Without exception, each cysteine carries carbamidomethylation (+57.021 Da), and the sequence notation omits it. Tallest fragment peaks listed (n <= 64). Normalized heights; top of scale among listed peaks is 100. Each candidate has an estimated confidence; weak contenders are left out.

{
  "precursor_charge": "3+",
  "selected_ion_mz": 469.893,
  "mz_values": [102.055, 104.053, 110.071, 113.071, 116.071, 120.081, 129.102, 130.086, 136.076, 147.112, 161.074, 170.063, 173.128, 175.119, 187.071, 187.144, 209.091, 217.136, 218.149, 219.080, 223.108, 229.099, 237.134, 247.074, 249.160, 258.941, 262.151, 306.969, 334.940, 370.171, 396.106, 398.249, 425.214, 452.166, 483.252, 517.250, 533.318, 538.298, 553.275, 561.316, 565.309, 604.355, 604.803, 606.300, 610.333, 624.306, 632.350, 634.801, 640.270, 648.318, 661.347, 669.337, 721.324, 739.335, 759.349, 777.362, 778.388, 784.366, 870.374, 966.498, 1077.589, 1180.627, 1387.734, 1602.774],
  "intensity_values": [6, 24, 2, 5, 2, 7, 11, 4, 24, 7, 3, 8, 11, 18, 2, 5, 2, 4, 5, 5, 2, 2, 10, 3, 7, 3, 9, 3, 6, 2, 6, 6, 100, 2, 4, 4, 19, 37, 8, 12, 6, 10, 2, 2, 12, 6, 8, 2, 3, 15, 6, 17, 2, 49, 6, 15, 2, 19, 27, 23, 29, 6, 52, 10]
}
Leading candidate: VHGGTTADMIYSR
Assignment confidence: 0.99
Elemental formula: C59H94N18O20S
Theoretical neutral mass: 1406.6612 Da
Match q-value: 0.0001
Species: Homo sapiens
Observed mass: 1406.657 Da
Residues whose order the peaks leave open: V1-H2, G3-T6
Identified fragments: 425.214 = y3 | 739.335 = b8 | 538.298 = y4 | 870.374 = b9 | 104.053 = immonium M | 136.076 = immonium Y | 784.366 = y6 | 175.119 = y1 | 669.337 = y5 | 237.134 = b2 | 262.151 = y2 | 553.275 = b6 | 624.306 = b7 | 219.080 = internal DM-CO | 247.074 = internal DM | 110.071 = immonium H | 370.171 = b8++ | 606.300 = b7-H2O | 187.071 = internal AD | 721.324 = b8-H2O

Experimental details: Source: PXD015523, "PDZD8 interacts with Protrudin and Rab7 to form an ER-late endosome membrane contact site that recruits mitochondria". The analysed material came from Homo sapiens. DSP-crosslinked HCT116 lysates; antibody pull-down on protein G magnetic beads, on-column trypsin digestion, C18 StageTips; 50 cm PepMap column, 140 min gradient, Q Exactive Plus, data-dependent top-10 HCD; MaxQuant/Andromeda peak lists. Conditions of this sample: strain: HCT116; material: cells; treatment: DSP crosslinking; extract: immunoprecipitation, on-bead tryptic digest. Digestion of the proteins employed trypsin. The mass spectrometer used for acquisition was Q Exactive Plus. Fragment m/z values are singly charged equivalents where a charge could be assigned, and as recorded otherwise.